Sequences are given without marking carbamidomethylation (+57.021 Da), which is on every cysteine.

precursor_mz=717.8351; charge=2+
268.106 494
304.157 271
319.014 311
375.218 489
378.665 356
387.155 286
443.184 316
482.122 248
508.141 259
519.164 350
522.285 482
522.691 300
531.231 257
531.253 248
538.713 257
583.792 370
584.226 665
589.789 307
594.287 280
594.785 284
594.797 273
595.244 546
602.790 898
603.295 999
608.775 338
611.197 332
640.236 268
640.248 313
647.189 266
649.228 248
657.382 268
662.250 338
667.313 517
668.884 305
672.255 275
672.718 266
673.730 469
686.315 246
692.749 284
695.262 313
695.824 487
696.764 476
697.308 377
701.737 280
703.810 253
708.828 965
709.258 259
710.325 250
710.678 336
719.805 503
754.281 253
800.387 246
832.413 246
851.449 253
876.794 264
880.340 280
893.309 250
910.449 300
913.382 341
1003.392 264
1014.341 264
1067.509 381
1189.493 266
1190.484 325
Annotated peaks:
ion	m/z
y3 +EVK	375.218
y4 +F	522.285
y7 +SEL	851.449
y9 +SE	1067.509
y10++ +H	602.790
y11++ +E	667.313
b5	584.226
b8 +SEL	913.382
b10 +FE	1189.493
b10++	595.244
y10-NH3++	594.287
precursor-H2O++	708.828
y10-NH3++ isotope	594.785
y10++ isotope	603.295
Call: TEHSESELFEVK
Probability correct: 99%
PTMs: none | Error: -8.2 ppm | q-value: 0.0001

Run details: Recorded for this sample: organism: Macaca fascicularis; material: sperm. The peptides result from digestion with trypsin. Mass spectrometer used: timsTOF Pro.